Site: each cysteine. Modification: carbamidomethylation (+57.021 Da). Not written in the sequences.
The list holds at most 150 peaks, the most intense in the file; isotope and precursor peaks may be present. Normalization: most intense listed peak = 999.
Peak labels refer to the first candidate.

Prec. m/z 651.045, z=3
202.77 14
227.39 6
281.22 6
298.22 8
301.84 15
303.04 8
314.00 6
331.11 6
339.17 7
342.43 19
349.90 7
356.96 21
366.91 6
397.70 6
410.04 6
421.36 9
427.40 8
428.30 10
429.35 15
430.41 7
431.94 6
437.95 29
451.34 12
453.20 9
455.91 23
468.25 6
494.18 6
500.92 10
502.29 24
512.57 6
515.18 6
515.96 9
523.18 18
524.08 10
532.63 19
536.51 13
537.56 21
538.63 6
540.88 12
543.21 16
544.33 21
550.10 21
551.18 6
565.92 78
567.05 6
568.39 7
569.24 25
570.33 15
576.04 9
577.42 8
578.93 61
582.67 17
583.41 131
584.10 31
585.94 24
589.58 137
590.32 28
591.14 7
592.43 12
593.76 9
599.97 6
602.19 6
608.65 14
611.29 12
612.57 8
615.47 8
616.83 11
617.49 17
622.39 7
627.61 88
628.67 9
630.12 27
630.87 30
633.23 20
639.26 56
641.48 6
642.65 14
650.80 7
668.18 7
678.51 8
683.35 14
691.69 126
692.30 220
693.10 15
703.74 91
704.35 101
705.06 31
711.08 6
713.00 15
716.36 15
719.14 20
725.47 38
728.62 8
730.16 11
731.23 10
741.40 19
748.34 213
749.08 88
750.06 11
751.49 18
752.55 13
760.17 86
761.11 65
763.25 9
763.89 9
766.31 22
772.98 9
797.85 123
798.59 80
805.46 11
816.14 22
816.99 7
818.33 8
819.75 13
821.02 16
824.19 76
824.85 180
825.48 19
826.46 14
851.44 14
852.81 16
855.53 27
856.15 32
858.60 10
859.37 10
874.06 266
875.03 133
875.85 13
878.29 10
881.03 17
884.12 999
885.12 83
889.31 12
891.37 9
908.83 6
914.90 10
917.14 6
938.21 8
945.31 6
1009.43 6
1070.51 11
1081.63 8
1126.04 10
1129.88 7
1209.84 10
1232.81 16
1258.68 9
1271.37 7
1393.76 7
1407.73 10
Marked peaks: 502.29 = y5 | 578.93 = y11^2 | 692.30 = y13^2 | 748.34 = y14^2 | 797.85 = y15^2 | 855.53 = y16^2 | 884.12 = y17^2 | 627.61 = y18^3 | 569.24 = b6 | 725.47 = b14^2 | 824.85 = b17^2 | 816.14 = b17-H2O^2
Sequence: AIGDVLPELKGKLDGAAQR
Estimated confidence: 0.99
Alternatives: nothing close
Modified residues: none
Calculated monoisotopic mass: 1950.0898 Da
Share of listed intensity explained: 40%
Cleavages seen: 9 of 18
Species: Trichococcus patagoniensis

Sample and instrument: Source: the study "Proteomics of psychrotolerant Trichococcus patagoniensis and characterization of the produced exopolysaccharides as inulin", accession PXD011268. Sample source (organism): Trichococcus patagoniensis. The protease here was trypsin. Fragmentation by CID; spectra measured on LTQ Orbitrap. Fragment m/z values are accurate only to about 0.5.